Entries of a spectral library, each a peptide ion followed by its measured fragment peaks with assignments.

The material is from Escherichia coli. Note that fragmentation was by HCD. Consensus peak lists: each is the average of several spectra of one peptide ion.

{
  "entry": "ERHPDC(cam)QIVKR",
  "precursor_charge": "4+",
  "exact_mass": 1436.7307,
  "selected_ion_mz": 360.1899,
  "moz": [101.071,102.055,110.072,112.087,116.071,129.066,129.102,133.043,133.061,158.092,175.119,178.064,180.088,185.092,189.106,198.111,203.103,212.108,213.087,220.119,226.118,243.145,248.114,268.140,269.124,276.065,286.151,286.185,289.096,303.214,318.149,322.161,339.181,373.117,385.255,390.145,395.213,397.671,398.166,402.232,402.282,405.198,406.185,406.677,412.267,416.688,423.210,448.196,453.187,459.744,462.193,474.267,501.176,508.270,515.366,635.287,643.422,803.451,918.478],
  "abundance": [9.7,9.5,62.4,7.9,5.2,6.6,30.2,9.7,10.9,8.1,100.0,11.1,8.0,10.4,34.4,16.7,6.8,15.7,17.8,16.7,7.8,6.8,13.4,21.6,32.4,8.4,65.8,10.4,9.8,71.4,11.4,10.6,29.1,11.0,6.6,12.4,13.4,11.2,16.2,16.0,95.0,14.4,9.0,27.4,6.8,10.9,44.3,9.7,9.6,26.7,23.2,22.5,18.0,14.0,21.8,10.4,12.1,9.2,9.4],
  "ion": ["imm. Q","a1","imm. H","imm. R-NH3","","","","imm. C(cam)","","y1-NH3","y1","","","PD-CO internal","","","b3-H2O^2+","b3^2+","PD internal","","","","","b2-H2O","b2-NH3","DC(cam) internal","b2","y2-NH3","C(cam)Q internal","y2","b5^2+","","y8^3+","PDC(cam) internal","y3-NH3","","a3","","b6^2+","y6^2+","y3","b3-H2O","b3-NH3","","","","b3","","b7-H2O^2+","y7^2+","b7^2+","","PDC(cam)Q internal","y8^2+","y4","b5","y5","y6","y7"]
}
Match probability: 99%